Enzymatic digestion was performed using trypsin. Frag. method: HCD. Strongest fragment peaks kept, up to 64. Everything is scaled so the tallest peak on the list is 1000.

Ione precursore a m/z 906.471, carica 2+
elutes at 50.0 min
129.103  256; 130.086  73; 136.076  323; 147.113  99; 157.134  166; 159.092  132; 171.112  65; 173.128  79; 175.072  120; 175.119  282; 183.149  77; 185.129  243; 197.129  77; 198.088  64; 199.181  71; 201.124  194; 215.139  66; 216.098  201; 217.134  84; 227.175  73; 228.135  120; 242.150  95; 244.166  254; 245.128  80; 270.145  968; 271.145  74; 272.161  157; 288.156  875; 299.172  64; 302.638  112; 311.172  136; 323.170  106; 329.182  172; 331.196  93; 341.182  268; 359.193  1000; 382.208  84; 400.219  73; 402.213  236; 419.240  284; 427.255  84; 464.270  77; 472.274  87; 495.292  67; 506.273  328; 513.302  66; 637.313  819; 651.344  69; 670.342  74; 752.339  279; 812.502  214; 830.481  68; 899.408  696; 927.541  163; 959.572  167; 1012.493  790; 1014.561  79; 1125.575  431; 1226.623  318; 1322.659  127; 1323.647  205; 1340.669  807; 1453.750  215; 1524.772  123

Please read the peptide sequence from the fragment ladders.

The precursor has m/z 906.471 and charge 2+, which gives a neutral mass of 1810.927 Da.

In the y series, reading runs from the C-terminus and begins at water plus a proton (19.018):
y1 175.119: +156.101 = R
y3 419.240: +244.121 = a gap consistent with F + P, or L/I + M
y4 506.273: +87.033 = S
y5 637.313: +131.040 = M
y6 752.339: +115.026 = D
y7 899.408: +147.069 = F
y8 1012.493: +113.085 = L/I
y9 1125.575: +113.082 = L/I
y10 1226.623: +101.048 = T
y11 1340.669: +114.046 = N
y12 1453.750: +113.081 = L/I
From the final y ion to the whole peptide (MH+): 358.18 = an open gap

With a proton (1.007) as the starting point, the b ladder from the N-terminus reads:
b2 175.072: +174.065 = tentatively S + S
b3 288.156: +113.084 = L/I
b4 359.193: +71.037 = A
b5 472.274: +113.081 = L/I

The steps fix [174.065]LALNTLLFDMS[244.121]R, where a mass stands for residues that they leave open. Mass does not tell L from I, so L stands for either.

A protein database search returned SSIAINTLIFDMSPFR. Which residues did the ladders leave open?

SS weighs 174.064, for the gap of 174.065.
PF weighs 244.121, for the gap of 244.121.
Total: 1810.929 Da calculated, 1810.927 Da from the precursor.

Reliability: 0.99
Labelled peaks: 157.134 = internal-IA-CO, 173.128 = internal-SI-CO, 175.072 = b2, 175.119 = y1, 185.129 = internal-IA, 197.129 = internal-TL-H2O, 198.088 = internal-NT-H2O, 199.181 = internal-LI-CO, 201.124 = internal-SI, 215.139 = internal-TL, 216.098 = internal-NT, 217.134 = internal-PF-CO, 227.175 = internal-LI, 228.135 = internal-IN, 245.128 = internal-PF, 270.145 = b3-H2O, 272.161 = internal-SIA, 288.156 = b3, 299.172 = internal-AIN, 311.172 = internal-INT-H2O, 329.182 = internal-INT, 331.196 = a4, 341.182 = b4-H2O, 359.193 = b4, 400.219 = internal-AINT, 402.213 = y3-NH3, 419.240 = y3, 472.274 = b5, 506.273 = y4, 637.313 = y5, 670.342 = b7-NH3, 752.339 = y6, 899.408 = y7, 1012.493 = y8, 1125.575 = y9, 1226.623 = y10, 1322.659 = y11-H2O, 1323.647 = y11-NH3, 1340.669 = y11, 1453.750 = y12